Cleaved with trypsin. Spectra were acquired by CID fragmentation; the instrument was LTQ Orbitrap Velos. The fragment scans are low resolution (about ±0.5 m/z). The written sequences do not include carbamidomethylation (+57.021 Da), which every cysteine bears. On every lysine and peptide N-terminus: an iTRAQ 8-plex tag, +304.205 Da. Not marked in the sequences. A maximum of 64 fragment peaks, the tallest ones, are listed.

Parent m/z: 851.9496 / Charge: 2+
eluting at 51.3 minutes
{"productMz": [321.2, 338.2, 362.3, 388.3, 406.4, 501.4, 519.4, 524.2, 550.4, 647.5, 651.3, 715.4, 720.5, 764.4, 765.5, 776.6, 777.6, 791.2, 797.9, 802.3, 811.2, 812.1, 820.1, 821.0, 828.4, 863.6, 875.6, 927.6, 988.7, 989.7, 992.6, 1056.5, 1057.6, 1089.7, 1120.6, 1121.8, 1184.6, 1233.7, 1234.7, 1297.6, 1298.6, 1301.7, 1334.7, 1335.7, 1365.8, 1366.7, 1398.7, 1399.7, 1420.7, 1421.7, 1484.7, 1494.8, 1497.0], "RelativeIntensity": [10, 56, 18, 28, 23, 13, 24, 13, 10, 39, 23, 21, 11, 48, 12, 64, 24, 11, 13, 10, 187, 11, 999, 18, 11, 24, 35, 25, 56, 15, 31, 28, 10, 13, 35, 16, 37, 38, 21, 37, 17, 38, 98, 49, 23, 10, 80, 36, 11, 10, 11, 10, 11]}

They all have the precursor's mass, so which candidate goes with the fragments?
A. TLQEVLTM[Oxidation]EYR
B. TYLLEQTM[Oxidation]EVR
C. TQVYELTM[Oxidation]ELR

Which one? A, TLQEVLTM[Oxidation]EYR. Matching b and y ions: 15 for A, 4 for B and 2 for C.

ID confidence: 99%
Fragment annotation:
b4	776.6
b6	988.7
y2	338.2
b3	647.5
y9	1184.6
y10	1297.6
b5	875.6
y8	1056.5
y7	927.6
b2	519.4
b4 isotope	777.6
b9	1365.8
b1	406.4
y5	715.4
y10 isotope	1298.6
b6 isotope	989.7
b7	1089.7
b2-18	501.4
b9 isotope	1366.7
y8 isotope	1057.6